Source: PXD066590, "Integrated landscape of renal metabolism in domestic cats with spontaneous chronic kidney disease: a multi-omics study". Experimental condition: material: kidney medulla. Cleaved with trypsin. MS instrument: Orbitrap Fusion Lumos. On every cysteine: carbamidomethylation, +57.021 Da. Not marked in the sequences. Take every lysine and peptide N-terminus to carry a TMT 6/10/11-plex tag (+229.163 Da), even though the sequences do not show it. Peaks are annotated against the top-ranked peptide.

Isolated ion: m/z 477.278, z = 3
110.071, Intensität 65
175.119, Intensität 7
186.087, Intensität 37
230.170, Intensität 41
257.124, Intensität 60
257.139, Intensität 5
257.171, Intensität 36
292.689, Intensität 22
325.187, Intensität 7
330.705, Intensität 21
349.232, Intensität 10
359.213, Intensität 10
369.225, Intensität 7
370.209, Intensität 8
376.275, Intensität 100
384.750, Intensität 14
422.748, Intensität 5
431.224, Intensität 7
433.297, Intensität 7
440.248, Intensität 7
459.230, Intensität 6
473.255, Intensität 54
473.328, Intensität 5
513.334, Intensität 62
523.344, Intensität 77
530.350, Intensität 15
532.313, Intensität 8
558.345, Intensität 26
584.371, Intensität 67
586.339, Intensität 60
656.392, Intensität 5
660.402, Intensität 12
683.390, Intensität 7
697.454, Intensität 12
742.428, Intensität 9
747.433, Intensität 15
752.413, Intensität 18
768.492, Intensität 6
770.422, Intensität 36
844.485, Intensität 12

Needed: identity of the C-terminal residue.
Lysine, symbol K.

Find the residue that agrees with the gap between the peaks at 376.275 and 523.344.
The peaks are 147.069 apart, matching phenylalanine (F) with residue mass 147.068.

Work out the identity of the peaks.
376.28 y1 | 523.34 y2 | 110.07 imm(H) | 586.34 b3 | 473.26 b2 | 230.17 cleaved tag | 770.42 b5 | 558.35 a3 | 330.71 y3^2 | 752.41 b5-H2O | 747.43 y4 | 660.40 y3 | 844.49 y5 | 359.21 b1 | 742.43 a5 | 683.39 b4 | 325.19 int. NLP | 422.75 y5^2

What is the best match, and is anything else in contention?
ENLPSHFK
Conf.: 99%

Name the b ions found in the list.
b1, b2, b3, b4 and b5.